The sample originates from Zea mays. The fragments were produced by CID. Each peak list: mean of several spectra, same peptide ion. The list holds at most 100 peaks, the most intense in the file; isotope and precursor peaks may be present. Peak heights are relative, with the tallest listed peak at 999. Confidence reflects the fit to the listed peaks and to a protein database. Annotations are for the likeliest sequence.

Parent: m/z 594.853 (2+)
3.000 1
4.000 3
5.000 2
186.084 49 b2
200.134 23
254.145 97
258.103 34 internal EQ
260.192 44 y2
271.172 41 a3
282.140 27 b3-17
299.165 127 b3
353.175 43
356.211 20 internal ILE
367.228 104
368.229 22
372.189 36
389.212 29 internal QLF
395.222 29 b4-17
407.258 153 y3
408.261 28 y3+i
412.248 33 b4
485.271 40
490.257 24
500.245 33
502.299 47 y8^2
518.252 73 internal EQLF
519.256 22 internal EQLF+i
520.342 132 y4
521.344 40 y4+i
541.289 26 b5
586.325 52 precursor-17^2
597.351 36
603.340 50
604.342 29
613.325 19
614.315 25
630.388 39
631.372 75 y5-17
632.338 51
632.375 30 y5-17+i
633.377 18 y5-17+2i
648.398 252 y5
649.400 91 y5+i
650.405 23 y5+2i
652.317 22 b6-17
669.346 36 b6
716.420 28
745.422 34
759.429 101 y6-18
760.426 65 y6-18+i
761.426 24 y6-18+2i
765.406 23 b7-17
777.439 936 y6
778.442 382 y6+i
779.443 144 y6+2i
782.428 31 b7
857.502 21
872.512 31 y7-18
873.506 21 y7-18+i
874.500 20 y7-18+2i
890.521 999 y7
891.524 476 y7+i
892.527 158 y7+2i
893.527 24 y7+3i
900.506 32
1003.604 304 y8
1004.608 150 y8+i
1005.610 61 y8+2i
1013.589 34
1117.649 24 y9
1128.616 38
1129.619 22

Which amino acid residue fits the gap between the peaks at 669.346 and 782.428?
Gap 113.082: leucine or isoleucine (L/I), residue mass 113.084.

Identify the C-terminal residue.
The residue is lysine (K).

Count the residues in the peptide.
Number of residues: 10.

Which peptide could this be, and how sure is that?
ANILEQLFLK (confident)

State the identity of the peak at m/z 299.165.
What appears at m/z 299.165 is b3, namely the first 3 residues (ANI), charge 1+.

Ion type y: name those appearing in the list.
y2, y3, y4, y5, y6, y7, y8 and y9.